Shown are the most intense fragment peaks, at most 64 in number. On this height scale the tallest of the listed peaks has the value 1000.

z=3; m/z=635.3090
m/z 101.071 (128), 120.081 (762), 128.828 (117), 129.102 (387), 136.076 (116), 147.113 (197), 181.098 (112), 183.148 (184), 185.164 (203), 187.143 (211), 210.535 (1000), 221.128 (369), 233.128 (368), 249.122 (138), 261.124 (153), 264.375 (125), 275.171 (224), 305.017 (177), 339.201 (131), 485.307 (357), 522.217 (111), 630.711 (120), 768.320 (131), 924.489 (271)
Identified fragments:
m/z 147.113: y1 +K
m/z 275.171: y2 +Q
m/z 485.307: y4 +PI
m/z 924.489: y7 +YEF
m/z 249.122: b2 +TF
m/z 129.102: y1-H2O
m/z 221.128: a2
m/z 339.201: int. PIQ
m/z 101.071: Q immonium
m/z 120.081: F immonium
m/z 136.076: Y immonium
Best hit: TFGFSEDVPYEFPIQK
How sure: high
Formula: C91H126N18O27; Calculated mass: 1902.9040 Da; Error: +0.6 ppm; Explained intensity: 51%; Bond coverage: 5 of 15; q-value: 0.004; From protein: Penicillin-binding protein 3 (pbpC, P42971); Species: Bacillus subtilis

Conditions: Species: Bacillus subtilis subsp. subtilis str. 168. Experimental condition: strain: 168. Enzyme: trypsin. The instrument in this experiment was Q Exactive.